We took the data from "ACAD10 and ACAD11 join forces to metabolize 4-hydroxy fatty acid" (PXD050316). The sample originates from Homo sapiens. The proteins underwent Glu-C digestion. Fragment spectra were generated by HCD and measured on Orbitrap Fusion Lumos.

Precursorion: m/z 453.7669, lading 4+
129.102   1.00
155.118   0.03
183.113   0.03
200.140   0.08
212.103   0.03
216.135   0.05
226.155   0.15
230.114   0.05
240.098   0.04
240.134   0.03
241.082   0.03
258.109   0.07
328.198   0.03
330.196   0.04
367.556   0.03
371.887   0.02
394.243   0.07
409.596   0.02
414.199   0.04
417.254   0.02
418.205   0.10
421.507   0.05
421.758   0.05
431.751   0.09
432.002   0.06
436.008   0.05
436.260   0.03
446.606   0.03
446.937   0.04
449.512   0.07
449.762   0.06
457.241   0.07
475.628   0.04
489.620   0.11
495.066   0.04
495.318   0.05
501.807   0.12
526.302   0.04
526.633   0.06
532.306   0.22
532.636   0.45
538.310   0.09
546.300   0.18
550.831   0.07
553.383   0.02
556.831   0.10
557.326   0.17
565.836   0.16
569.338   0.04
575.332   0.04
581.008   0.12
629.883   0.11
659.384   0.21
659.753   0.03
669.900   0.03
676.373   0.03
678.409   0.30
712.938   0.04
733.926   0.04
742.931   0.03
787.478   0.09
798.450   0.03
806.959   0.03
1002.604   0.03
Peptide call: AKQEPKQSKKLKNRE
Probability: 0.99
PTMs: none; Share of listed intensity explained: 50%; Cleavages seen: 11 of 14; Species: Homo sapiens; Neutral mass: 1811.038 Da
Peaks accounted for: 183.113: b2-NH3; 200.140: b2; 216.135: internal SK; 226.155: internal PK; 230.114: internal QE-CO; 240.098: internal QE-H2O; 258.109: internal QE; 328.198: b3; 330.196: y5(2+); 394.243: y6(2+); 418.205: y3; 436.008: y14(4+); 436.260: y14(4+) isotope; 449.512: prec-NH3(4+); 449.762: prec-NH3(4+) isotope; 457.241: b4; 501.807: y8(2+); 538.310: y13(3+); 546.300: y4; 556.831: y9-H2O(2+); 557.326: y9-NH3(2+); 565.836: y9(2+); 569.338: internal PKQSK; 581.008: y14(3+); 629.883: y10(2+); 659.384: y5; 669.900: y11-NH3(2+); 678.409: y11(2+); 733.926: y12-H2O(2+); 742.931: y12(2+); 787.478: y6; 798.450: y13-NH3(2+); 806.959: y13(2+); 1002.604: y8